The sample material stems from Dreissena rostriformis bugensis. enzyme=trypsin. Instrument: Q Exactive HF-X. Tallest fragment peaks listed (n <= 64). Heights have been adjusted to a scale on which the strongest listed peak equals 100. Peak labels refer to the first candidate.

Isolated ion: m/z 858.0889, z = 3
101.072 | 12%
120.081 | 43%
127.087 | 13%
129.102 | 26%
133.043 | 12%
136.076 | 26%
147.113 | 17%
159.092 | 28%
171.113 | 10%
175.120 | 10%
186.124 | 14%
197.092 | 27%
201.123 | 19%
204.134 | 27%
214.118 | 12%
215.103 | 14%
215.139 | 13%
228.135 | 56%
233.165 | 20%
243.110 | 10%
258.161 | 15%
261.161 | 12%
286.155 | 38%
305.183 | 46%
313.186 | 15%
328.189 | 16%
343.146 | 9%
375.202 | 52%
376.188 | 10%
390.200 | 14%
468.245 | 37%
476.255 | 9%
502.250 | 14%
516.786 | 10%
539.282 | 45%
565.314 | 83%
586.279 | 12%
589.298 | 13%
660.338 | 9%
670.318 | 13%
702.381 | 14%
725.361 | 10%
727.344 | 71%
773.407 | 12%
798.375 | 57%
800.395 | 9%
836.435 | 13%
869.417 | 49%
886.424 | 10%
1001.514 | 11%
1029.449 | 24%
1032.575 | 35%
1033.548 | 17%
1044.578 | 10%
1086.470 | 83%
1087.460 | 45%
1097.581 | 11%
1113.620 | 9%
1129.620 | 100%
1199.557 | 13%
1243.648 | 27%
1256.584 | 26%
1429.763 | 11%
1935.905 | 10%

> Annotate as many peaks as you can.
y1: 147.113
y2: 204.134
y3: 305.183
y4: 468.245
y5: 539.282
y6: 670.318
y7: 727.344
y8: 798.375
y9: 869.417
y10: 1029.449
y11: 1086.470
y12: 1199.557
y13: 1256.584
b2: 228.135
b3: 375.202
b6: 702.381
y1-18: 129.102
y2-18: 186.124
internal-VA: 171.113
internal-SL: 201.123
internal-DV: 215.103
internal-FI-28: 233.165
internal-GQG: 243.110
internal-FI: 261.161
internal-IDV: 328.189
internal-FID: 376.188
imm(Q): 101.072
imm(F): 120.081
imm(C(cam)): 133.043
imm(Y): 136.076

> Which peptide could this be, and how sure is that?
LNFIDVATGSLGQGLGC(+57.02)AAGMAYTGK
How sure: confident